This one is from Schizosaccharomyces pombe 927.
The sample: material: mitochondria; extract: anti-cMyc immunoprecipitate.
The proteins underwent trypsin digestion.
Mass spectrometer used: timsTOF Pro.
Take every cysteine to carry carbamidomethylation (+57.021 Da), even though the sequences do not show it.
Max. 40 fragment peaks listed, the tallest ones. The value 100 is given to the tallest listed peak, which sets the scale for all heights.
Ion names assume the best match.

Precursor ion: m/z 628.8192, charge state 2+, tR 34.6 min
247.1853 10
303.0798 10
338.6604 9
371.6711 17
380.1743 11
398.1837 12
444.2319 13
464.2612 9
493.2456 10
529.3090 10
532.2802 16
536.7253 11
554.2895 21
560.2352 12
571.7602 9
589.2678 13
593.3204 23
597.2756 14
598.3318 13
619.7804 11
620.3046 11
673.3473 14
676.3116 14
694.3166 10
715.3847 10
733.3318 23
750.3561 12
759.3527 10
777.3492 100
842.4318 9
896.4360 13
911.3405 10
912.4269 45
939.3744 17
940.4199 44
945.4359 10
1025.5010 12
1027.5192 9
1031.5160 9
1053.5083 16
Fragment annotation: b7 777.35, a8 912.43, b8 940.42, y10-H2O++ 554.29, b9 1053.51, b6 676.31, b5 589.27, b7-H2O++ 380.17, precursor-NH3++ 620.30, b7-H2O 759.35, b6++ 338.66
Sequence: MRETASTYLGK
Match probability: 99%
Other candidates: n/a
PTMs: none
Elemental formula: C53H89N15O18S
Monoisotopic mass: 1255.6231 Da
Error: +0.6 ppm
Explained intensity: 45%
Bond coverage: 5 of 10
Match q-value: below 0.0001
Stretches of unproven order: M1-A5, G10-K11